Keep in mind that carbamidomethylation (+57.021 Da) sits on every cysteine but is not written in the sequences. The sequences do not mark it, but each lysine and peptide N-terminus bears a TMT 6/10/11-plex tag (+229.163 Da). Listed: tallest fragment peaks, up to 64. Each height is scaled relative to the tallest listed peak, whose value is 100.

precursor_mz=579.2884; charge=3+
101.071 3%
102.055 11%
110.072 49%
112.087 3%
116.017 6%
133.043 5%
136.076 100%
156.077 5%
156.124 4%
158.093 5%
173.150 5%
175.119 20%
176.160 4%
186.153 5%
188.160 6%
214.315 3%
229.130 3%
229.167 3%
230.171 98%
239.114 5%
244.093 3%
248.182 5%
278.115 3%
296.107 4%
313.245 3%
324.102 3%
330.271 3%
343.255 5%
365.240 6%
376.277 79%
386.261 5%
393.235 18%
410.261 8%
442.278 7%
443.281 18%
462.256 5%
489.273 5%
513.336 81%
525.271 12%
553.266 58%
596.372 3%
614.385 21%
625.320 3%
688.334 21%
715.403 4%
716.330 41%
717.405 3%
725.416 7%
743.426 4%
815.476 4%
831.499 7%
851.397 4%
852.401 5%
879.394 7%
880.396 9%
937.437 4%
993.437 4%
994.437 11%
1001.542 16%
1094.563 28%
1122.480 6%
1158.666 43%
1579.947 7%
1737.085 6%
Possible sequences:
- YCYYNETHK - 99%
Modified residues: only the fixed ones
Molecular formula: C73[13C]8H116N16[15N]2O22S
Bonds covered: 8 of 8
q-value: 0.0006
Fragment ions: y1 376.277, y2 513.336, y3 614.385, y4 743.426, b1 393.235, b2 553.266, b3 716.330, b4 879.394, b5 993.437, b6 1122.480, y3-18 596.372, y4-18 725.416, a1 365.240, a2 525.271, a3 688.334, a4 851.397, TH internal 239.114, NE internal 244.093, YN internal 278.115, CY-28 internal 296.107, CY internal 324.102, imm E 102.055, imm H 110.072, imm C(cam) 133.043, imm Y 136.076, cleaved tag 230.171

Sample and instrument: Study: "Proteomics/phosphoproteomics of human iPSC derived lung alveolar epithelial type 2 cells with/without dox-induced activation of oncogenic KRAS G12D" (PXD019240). Sample: Homo sapiens. Sample conditions: strain: iPSC line with NKX2-1 GFP and SFTPC tdTomato reporters; material: iPSC-derived alveolar epithelial type 2 cells; genotype: doxycycline-inducible KRAS G12D in AAVS1; extract: whole proteome; tmt mix: doxycycline vs vehicle. Protease: trypsin. Instrument: Q Exactive HF-X. Multiply charged fragments may be listed at their singly charged m/z, since the data were charge-deconvoluted.